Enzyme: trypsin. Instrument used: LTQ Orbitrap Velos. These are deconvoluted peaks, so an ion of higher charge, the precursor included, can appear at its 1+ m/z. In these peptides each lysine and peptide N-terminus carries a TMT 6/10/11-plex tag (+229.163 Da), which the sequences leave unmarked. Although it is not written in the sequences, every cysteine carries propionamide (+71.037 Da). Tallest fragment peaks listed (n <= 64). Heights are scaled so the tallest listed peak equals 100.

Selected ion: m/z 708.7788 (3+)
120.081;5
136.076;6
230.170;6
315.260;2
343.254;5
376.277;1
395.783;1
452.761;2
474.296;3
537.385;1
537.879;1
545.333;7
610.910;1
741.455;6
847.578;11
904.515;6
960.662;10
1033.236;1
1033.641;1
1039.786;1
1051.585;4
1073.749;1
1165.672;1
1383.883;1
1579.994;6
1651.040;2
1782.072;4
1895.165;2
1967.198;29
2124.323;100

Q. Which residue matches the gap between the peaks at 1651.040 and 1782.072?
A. Spacing 131.032 -> methionine (M), residue mass 131.040.

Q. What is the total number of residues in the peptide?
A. 13 amino acid residues.

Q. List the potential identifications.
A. IMAPVYFILGGKK (very high, 99%)

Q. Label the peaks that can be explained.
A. immonium F 120.081, immonium Y 136.076, intact tag 230.170, a1 315.260, b1 343.254, y1 376.277, y3++ 395.783, b2 474.296, b3 545.333, y7++ 610.910, b5 741.455, y4 847.578, b6 904.515, y5 960.662, b7 1051.585, y6 1073.749, y8 1383.883, y10 1579.994, y11 1651.040, y12 1782.072, p 2124.323

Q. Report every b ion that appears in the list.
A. b1, b2, b3, b5, b6 and b7.

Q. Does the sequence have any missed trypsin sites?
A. 1, namely after K12.